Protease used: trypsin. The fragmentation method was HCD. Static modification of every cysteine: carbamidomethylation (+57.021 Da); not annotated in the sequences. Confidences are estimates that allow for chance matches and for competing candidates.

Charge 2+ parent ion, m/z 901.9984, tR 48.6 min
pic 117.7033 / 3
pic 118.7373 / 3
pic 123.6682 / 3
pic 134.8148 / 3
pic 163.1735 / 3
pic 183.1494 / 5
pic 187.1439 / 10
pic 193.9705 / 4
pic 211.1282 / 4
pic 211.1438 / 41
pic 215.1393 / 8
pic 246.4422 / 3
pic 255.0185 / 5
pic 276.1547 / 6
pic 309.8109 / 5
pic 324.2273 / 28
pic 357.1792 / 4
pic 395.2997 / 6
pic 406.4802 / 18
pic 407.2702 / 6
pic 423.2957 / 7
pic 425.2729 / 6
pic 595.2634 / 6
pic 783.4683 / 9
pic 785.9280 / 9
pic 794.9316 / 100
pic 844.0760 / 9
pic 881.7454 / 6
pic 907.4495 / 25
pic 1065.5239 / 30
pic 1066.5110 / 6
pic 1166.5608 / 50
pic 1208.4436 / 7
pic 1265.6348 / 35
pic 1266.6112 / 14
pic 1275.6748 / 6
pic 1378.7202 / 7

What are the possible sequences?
{"TIPLIVTGTPSKGFDEK": "99%"}

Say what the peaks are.
- 276.1547: y2
- 595.2634: y5
- 907.4495: y8
- 1065.5239: y10
- 1166.5608: y11
- 1265.6348: y12
- 1378.7202: y13
- 794.9316: y15^2
- 215.1393: b2
- 425.2729: b4
- 785.9280: y15-H2O^2
- 407.2702: b4-H2O
- 187.1439: a2
- 183.1494: internal IP-CO
- 211.1438: internal IP
- 324.2273: internal IPL
- 423.2957: internal PLIV